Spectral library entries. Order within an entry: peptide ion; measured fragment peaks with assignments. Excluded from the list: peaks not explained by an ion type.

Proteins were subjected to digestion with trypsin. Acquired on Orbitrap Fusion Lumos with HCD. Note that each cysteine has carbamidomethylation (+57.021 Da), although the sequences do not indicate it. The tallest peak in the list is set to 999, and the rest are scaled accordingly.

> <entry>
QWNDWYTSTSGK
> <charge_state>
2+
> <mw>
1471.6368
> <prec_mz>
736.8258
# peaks
159.0913 | 558 "imm. W"
392.2135 | 444 "y4"
479.2427 | 395 "y5"
526.2023 | 464 "b4-H2O"
580.2943 | 469 "y6"
727.8178 | 710 "p-H2O²⁺"
743.3563 | 999 "y7"
929.4379 | 577 "y8"
Confidence: firm, 99%